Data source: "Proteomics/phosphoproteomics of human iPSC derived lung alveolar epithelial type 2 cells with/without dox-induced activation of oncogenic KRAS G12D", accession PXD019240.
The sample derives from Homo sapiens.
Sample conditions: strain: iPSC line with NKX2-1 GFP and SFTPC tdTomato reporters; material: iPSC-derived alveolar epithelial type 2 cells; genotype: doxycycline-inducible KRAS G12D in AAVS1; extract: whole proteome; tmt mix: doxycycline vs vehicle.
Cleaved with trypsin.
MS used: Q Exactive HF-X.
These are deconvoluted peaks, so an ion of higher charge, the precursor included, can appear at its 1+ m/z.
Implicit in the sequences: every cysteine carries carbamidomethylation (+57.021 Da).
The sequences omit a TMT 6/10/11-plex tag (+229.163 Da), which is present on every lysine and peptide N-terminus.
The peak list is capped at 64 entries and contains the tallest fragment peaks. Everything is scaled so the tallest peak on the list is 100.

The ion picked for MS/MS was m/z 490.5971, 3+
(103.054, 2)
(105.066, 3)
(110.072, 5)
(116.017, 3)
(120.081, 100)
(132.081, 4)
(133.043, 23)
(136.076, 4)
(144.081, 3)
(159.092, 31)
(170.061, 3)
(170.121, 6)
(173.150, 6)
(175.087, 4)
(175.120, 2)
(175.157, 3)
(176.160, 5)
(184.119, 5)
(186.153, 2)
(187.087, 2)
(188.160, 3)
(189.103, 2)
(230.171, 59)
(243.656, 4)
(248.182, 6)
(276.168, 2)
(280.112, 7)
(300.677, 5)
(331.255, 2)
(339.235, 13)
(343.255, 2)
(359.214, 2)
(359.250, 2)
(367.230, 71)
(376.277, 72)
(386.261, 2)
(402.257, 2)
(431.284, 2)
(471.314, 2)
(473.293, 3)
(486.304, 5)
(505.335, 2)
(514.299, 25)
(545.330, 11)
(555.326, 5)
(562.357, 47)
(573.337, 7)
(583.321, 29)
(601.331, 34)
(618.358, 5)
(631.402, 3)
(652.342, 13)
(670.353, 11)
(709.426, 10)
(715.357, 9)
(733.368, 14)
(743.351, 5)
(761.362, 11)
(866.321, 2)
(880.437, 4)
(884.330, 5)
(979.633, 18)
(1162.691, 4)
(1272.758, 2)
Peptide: HFSCFWK 0.99
PTMs: only the fixed ones; Calculated mass: 1468.7691 Da; Mass error: +0.2 ppm; Backbone bonds with an ion: 6 of 6; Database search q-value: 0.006; Protein match: Poly [ADP-ribose] polymerase 1 (PARP1, P09874); Protein positions: 53-59; Protein's organism: Homo sapiens; Observed mass: 1468.769 Da
Identified fragments: y1 = 376.28, y2 = 562.36, y3 = 709.43, b1 = 367.23, b1^2 = 184.12, b2 = 514.30, b3 = 601.33, b4 = 761.36, y1-NH3 = 359.25, y2-NH3 = 545.33, b3-H2O = 583.32, b4-H2O = 743.35, a1 = 339.24, a2 = 486.30, a3 = 573.34, a4 = 733.37, Imm-H = 110.07, Imm-F = 120.08, Imm-C(cam) = 133.04, Imm-W = 159.09, tag ion = 230.17